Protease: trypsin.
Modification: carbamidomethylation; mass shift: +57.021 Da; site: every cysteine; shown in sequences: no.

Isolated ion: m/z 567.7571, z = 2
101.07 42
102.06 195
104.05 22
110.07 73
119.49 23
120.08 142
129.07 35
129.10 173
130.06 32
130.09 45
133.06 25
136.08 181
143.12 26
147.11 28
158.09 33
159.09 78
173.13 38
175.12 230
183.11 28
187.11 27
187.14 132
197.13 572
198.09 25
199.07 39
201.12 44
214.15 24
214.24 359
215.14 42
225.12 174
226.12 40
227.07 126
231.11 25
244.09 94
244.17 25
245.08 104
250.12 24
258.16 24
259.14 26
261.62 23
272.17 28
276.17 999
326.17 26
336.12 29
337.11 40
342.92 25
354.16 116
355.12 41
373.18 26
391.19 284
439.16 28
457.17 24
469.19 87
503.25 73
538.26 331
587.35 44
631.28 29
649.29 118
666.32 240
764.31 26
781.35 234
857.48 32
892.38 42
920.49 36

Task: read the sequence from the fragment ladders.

From precursor m/z 567.7571 and charge 2+, the neutral mass comes to 1133.500 Da.

y ions in order from the C-terminus, measured from water plus a proton (19.018):
y1 175.12: +156.10 = R
y2 276.17: +101.05 = T
y3 391.19: +115.02 = D
y4 538.26: +147.07 = F
y5 666.32: +128.06 = Q
y6 781.35: +115.03 = D
From the last y ion to the whole peptide (MH+): 353.16 = unidentified residues

b fragments, read from the N-terminus, starting with one proton (1.007):
b? 225.12: +224.11 = unidentified residues
b? 354.16: +129.04 = E
b? 469.19: +115.03 = D

From these steps alone: [gap 224.11]EDQFDTR.

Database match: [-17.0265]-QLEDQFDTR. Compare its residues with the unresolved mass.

224.11 Da is [-17.0265]-QL, whose residues add up to 224.116.
Whole peptide: calculated 1133.499 Da, measured 1133.500.

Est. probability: 99%
Matched peaks: imm. Q at 101.07, imm. E at 102.06, imm. F at 120.08, y1-NH3 at 158.09, y1 at 175.12, a2 at 197.13, b2 at 225.12, internal ED-H2O at 227.07, internal DQ at 244.09, internal ED at 245.08, y2-H2O at 258.16, y2-NH3 at 259.14, y2 at 276.17, a3 at 326.17, b3 at 354.16, y3-H2O at 373.18, y3 at 391.19, b4 at 469.19, y4 at 538.26, y5-NH3 at 649.29, y5 at 666.32, y6-NH3 at 764.31, y6 at 781.35, y7-H2O at 892.38